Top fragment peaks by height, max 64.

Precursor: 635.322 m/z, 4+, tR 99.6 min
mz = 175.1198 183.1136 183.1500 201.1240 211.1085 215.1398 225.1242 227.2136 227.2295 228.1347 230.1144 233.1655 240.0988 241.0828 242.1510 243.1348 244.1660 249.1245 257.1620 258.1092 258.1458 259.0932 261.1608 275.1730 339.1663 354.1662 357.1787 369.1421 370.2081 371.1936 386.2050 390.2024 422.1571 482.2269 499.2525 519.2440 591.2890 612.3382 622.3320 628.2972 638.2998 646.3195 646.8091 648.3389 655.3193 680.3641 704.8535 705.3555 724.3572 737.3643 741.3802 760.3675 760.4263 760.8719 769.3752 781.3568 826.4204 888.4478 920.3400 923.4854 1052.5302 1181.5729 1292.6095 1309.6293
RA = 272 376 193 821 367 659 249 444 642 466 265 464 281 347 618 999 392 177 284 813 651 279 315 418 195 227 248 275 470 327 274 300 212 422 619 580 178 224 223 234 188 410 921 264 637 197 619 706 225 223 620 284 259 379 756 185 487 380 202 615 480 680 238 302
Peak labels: 275.1730 [y2 +QK] | 519.2440 [y4 +DE] | 760.4263 [y6 +IK] | 923.4854 [y7 +Y] | 1052.5302 [y8 +E] | 1181.5729 [y9 +E] | 591.2890 [y9 2+] | 1309.6293 [y10 +Q] | 655.3193 [y10 2+] | 704.8535 [y11 2+ +V] | 769.3752 [y12 2+ +E] | 242.1510 [b2 +LQ] | 370.2081 [b3 +Q] | 499.2525 [b4 +E] | 612.3382 [b5 +L] | 741.3802 [b6 +E] | 888.4478 [b7 +F] | 257.1620 [y2-H2O] | 258.1458 [y2-NH3] | 386.2050 [y3-H2O] | 1292.6095 [y10-NH3] | 646.3195 [y10-H2O 2+] | 646.8091 [y10-NH3 2+] | 760.3675 [y12-H2O 2+] | 225.1242 [b2-NH3] | 482.2269 [b4-NH3] | 724.3572 [b6-NH3] | 215.1398 [EL-CO internal] | 228.1347 [VQ internal] | 230.1144 [QE-CO internal] | 233.1655 [FL-CO internal] | 240.0988 [QE-H2O internal] | 241.0828 [EE-H2O internal] | 243.1348 [EL internal] | 258.1092 [QE internal] | 259.0932 [EE internal] | 261.1608 [FL internal] | 339.1663 [EVQ-H2O internal] | 357.1787 [EVQ internal] | 371.1936 [QEL internal] | 390.2024 [LEF internal] | 422.1571 [EEY internal] | 705.3555 [y11 2+ isotope] | 760.8719 [y12-H2O 2+ isotope]
Possible sequences:
- LQQELEFLEVQEEYIKDEQK 99%
Calculated mass: 2537.2537 Da
Cleavages seen: 15 of 19
From protein: 26S proteasome regulatory subunit 6B (psmc4, A8E565)
Species: Danio rerio
Neutral mass: 2537.259 Da

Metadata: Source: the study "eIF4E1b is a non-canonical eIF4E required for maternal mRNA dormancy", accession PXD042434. Organism: Danio rerio. The protein sample was treated with trypsin for digestion. These are HCD spectra.